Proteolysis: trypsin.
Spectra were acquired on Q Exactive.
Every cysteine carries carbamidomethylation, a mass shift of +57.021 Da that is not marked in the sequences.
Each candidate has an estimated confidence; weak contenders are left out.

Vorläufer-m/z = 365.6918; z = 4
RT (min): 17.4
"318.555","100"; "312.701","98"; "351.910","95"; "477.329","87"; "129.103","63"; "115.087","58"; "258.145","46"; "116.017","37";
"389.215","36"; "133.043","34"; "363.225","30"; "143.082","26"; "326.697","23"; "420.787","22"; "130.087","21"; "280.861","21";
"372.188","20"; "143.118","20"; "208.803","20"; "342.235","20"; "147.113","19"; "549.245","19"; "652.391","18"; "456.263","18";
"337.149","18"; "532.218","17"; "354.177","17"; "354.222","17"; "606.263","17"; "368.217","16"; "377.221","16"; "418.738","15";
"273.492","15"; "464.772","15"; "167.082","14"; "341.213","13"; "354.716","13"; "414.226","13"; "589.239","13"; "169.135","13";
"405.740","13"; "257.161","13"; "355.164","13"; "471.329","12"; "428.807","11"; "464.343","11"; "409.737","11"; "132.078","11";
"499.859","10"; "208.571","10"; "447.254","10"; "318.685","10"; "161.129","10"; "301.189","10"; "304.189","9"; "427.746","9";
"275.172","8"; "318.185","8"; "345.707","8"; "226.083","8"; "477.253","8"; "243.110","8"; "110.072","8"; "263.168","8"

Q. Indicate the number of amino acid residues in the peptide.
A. The peptide is 13 residues long.

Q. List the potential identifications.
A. GKRNPVTTGCNQK
Estimated confidence: near certain

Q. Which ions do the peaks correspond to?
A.
- y1, 147.11
- y2, 275.17
- y3, 389.22
- y4, 549.25
- y5, 606.26
- b4, 456.26
- b6, 652.39
- b6 2+, 326.70
- b7 2+, 377.22
- b8 2+, 427.75
- y1-H2O, 129.10
- y1-NH3, 130.09
- y2-H2O, 257.16
- y2-NH3, 258.15
- y3-NH3, 372.19
- y4-NH3, 532.22
- y5-NH3, 589.24
- b6-NH3 2+, 318.19
- b7-H2O 2+, 368.22
- b8-H2O 2+, 418.74
- b9-H2O 2+, 447.25
- C(cam) immonium, 133.04

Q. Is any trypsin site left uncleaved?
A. 2 left uncut: after K2 and R3.

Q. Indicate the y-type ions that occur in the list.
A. y1, y2, y3, y4 and y5.

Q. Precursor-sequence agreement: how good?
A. The calculated value is m/z 365.6913, and the resulting error is +1.3 ppm.